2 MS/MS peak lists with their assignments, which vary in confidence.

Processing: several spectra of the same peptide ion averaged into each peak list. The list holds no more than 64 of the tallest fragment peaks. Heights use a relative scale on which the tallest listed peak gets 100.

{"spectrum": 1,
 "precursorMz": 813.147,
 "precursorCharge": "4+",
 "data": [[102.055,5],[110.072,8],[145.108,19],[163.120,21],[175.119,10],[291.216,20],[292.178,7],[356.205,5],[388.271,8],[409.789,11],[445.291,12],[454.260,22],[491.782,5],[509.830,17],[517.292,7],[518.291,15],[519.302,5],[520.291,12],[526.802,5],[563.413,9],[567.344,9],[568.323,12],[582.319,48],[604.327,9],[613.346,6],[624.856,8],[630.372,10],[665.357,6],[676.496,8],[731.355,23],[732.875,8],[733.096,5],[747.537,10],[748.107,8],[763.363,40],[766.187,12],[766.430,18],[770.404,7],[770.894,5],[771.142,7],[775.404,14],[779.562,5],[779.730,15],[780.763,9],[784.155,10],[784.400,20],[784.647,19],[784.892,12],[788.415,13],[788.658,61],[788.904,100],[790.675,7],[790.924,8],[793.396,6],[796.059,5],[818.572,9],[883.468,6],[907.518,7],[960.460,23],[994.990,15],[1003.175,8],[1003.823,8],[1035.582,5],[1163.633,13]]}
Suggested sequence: (itraq4)-FIDK(itraq4)DQQPS(ph)GSEGEDDDAEAALK(itraq4)K(itraq4) - moderate; or (itraq4)-FIDK(itraq4)DQQPSGS(ph)EGEDDDAEAALK(itraq4)K(itraq4) - very weak
Peak assignments, taking the likeliest candidate: 102.055: imm. E, 145.108: whole tag, 291.216: y1, 292.178: b1, 409.789: y5 2+, 454.260: b5 2+, 509.830: y7 2+, 518.291: b6 2+, 520.291: b3, 563.413: y2, 567.344: y8 2+, 582.319: b7 2+, 624.856: y9 2+, 665.357: b9-H3PO4 2+, 676.496: y3, 747.537: y4, 775.404: y12 2+, 788.658: prec-H3PO4 4+, 788.904: prec-H3PO4 4+ isotope, 818.572: y5, 907.518: b5, 994.990: y17-H3PO4 2+, 1035.582: b6, 1163.633: b7

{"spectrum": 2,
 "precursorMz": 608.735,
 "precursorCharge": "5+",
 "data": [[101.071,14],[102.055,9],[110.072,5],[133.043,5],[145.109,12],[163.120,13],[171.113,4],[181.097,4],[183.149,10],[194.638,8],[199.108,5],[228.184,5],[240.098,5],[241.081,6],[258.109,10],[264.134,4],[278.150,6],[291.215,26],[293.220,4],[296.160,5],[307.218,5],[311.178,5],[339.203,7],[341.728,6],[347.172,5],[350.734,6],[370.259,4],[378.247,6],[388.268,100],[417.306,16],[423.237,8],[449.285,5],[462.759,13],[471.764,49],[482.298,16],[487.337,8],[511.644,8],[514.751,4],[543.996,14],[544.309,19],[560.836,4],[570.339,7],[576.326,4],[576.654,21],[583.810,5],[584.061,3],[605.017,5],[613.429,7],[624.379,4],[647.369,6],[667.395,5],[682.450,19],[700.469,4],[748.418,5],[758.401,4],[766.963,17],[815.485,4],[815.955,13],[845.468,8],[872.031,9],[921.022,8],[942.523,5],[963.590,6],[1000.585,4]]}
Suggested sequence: (itraq4)-K(itraq4)PVSPPS(ph)PK(itraq4)AEPIQEPPTC(cam)VPK(itraq4) - moderate; or (itraq4)-K(itraq4)PVS(ph)PPSPK(itraq4)AEPIQEPPTC(cam)VPK(itraq4) - very weak
Peak assignments, taking the likeliest candidate: 101.071: imm. Q, 102.055: imm. E, 133.043: imm. C(cam), 145.109: whole tag, 171.113: internal-PT-CO, 181.097: internal-PT-H2O, 194.638: y2 2+, 199.108: internal-PT, 240.098: internal-QE-H2O, 258.109: internal-QE, 278.150: internal-PPT-H2O, 291.215: y1, 296.160: internal-PPT, 307.218: b3 2+, 339.203: internal-PIQ, 341.728: b4-H2O 2+, 350.734: b4 2+, 370.259: y2-H2O, 388.268: y2, 417.306: b1, 423.237: y6 2+, 462.759: y7-H2O 2+, 471.764: y7 2+, 482.298: b7-H3PO4 2+, 487.337: y3, 544.309: b11 3+, 570.339: internal-PK(itraq4)AE, 576.654: b12 3+, 613.429: b3, 647.369: y4, 667.395: internal-PK(itraq4)AEP, 682.450: b4-H2O, 748.418: y5, 766.963: b11-H3PO4 2+, 815.485: b12-H3PO4 2+, 815.955: b11 2+, 845.468: y6, 872.031: b13-H3PO4 2+, 921.022: b13 2+, 942.523: y7, 963.590: b7-H3PO4, 1000.585: b15-H3PO4 2+

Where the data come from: Material from Mus musculus was analysed. Note that fragmentation was by HCD.